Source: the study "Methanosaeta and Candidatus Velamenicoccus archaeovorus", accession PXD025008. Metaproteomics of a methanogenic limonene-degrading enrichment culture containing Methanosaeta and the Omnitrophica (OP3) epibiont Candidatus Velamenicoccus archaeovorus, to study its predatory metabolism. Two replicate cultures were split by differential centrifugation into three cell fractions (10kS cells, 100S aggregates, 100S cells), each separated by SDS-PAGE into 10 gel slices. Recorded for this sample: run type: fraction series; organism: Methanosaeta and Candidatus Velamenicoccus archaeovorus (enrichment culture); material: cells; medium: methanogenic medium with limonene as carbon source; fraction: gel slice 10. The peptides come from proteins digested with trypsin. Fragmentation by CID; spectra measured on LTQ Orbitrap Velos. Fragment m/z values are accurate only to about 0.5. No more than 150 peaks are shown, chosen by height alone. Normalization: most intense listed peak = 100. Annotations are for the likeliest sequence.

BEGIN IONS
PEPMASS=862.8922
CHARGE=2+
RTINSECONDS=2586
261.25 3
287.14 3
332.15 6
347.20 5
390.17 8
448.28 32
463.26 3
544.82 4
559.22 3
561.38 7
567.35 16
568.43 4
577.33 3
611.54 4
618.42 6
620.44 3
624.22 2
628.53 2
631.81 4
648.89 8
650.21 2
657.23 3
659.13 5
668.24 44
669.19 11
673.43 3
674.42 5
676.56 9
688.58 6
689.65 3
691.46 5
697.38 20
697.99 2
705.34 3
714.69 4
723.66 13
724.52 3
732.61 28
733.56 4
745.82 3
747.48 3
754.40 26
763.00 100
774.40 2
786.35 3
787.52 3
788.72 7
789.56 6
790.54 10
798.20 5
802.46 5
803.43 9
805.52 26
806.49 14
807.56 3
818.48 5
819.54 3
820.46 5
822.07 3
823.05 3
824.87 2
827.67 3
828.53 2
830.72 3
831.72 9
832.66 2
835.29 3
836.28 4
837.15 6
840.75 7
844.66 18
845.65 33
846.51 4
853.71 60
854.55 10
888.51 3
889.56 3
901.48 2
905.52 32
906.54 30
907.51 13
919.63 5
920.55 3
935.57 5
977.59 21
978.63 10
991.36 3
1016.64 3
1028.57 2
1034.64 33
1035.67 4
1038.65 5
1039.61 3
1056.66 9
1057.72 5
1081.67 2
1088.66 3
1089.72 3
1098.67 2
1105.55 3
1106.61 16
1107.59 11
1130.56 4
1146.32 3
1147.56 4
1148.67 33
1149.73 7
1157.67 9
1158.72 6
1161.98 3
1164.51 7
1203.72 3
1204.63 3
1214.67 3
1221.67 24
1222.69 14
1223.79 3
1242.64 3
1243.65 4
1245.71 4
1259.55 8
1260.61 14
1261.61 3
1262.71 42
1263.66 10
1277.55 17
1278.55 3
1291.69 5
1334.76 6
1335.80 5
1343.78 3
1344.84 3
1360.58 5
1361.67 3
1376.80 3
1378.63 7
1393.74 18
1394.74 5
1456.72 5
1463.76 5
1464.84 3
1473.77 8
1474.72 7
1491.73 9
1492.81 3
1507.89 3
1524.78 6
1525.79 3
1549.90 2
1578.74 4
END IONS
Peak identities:
* 448.28 = y4
* 561.38 = y5 +I
* 676.56 = y6 +D
* 790.54 = y7 +N
* 905.52 = y8 +D
* 1034.64 = y9 +E
* 1148.67 = y10 +N
* 1262.71 = y11 +N
* 1393.74 = y12 +M
* 697.38 = y12 2+
* 1524.78 = y13 +M
* 763.00 = y13 2+
* 463.26 = b4
* 577.33 = b5 +N
* 691.46 = b6 +N
* 820.46 = b7 +E
* 1164.51 = b10 +DND
* 1277.55 = b11 +I
* 1378.63 = b12 +T
* 1491.73 = b13 +L
* 1578.74 = b14 +S
* 888.51 = y8-NH3
* 1016.64 = y9-H2O
* 673.43 = b6-H2O
* 674.42 = b6-NH3
* 802.46 = b7-H2O
* 803.43 = b7-NH3
* 1147.56 = b10-NH3
* 1259.55 = b11-H2O
* 1260.61 = b11-NH3
* 1360.58 = b12-H2O
* 1473.77 = b13-H2O
* 853.71 = precursor-H2O 2+
* 1035.67 = y9 iso1
* 1149.73 = y10 iso1
* 1261.61 = b11-NH3 iso1
* 1263.66 = y11 iso1
* 1278.55 = b11 iso1
* 1394.74 = y12 iso1
* 1492.81 = b13 iso1
* 1525.79 = y13 iso1
Proposed peptides: {"SIMMNNEDNDITLSK": "near certain"}
Mass error: -3.4 ppm
Bond coverage: 13 of 14
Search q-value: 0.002
Neutral mass: 1723.770 Da
Order taken from the database: S1-I2